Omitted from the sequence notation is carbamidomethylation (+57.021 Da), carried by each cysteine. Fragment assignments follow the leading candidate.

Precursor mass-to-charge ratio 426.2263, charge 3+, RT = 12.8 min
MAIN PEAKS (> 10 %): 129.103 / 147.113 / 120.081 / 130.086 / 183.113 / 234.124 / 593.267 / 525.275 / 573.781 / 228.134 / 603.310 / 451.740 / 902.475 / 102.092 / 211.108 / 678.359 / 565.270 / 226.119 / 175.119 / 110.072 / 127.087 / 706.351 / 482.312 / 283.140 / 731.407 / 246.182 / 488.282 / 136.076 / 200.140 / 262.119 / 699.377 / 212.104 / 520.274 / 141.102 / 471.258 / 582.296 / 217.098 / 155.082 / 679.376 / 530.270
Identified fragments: y1 +K (147.113), y2 +V (246.182), y4 +QN (488.282), y5 +D (603.310), y6 +K (731.407), y8 +GN (902.475), y8^2 (451.740), y9^2 +F (525.275), y10^2 +N (582.296), b2 +LN (228.134), y1-H2O (129.103), y1-NH3 (130.086), y4-NH3 (471.258), y10-NH3^2 (573.781), b2-NH3 (211.108), a2 (200.140), NF-CO internal (234.124), NF internal (262.119), Imm-F (120.081)
What it could be: {"LNFGNKDQNVK": 0.99}
Chemical formula: C55H89N17O18 | Precursor error: -0.1 ppm | Matched intensity: 64% | Bond coverage: 8 of 10 | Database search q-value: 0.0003 | Stretches of unproven order: G4-N5, Q8-N9

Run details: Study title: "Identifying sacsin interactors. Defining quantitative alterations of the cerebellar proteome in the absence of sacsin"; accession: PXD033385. The study's record names Homo sapiens and Mus musculus. Recorded for this sample: strain: SH-SY5Y; material: SH-SY5Y cells differentiated into neurons; genotype: wild type; treatment: anti-sacsin immunoprecipitation; extract: sacsin immunoprecipitation eluate; method: Q Exactive HF. Digestion enzyme: trypsin. The technique used to fragment the peptides was HCD.